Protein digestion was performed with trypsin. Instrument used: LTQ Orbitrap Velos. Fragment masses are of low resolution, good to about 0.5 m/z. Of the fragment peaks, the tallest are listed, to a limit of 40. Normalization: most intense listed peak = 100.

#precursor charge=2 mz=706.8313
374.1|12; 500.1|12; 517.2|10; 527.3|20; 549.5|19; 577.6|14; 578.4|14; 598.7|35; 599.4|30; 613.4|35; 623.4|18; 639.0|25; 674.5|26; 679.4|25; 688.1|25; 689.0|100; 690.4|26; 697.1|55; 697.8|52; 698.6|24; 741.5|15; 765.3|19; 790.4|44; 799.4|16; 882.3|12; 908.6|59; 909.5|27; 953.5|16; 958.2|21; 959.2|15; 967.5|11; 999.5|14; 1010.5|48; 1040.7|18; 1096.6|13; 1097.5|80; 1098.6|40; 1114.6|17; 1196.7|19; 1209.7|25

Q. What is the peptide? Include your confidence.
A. SEVSGYSGEAELGK
Match probability: 99%

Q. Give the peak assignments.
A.
- y11, 1097.5
- parent-H2O^2+, 697.8
- y10, 1010.5
- y8, 790.4
- y11 13C, 1098.6
- y12^2+, 598.7
- b12, 1209.7
- y11^2+, 549.5
- y12, 1196.7
- b6, 623.4
- y9, 953.5
- b11, 1096.6
- b10, 967.5
- y5, 517.2

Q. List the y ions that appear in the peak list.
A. y5, y8, y9, y10, y11 and y12.

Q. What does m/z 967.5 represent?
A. The peak at m/z 967.5 belongs to b10, i.e. the first 10 residues (SEVSGYSGEA), charge 1+.

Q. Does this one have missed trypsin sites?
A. Missed cleavages: none.

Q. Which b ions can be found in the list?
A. b6, b10, b11 and b12.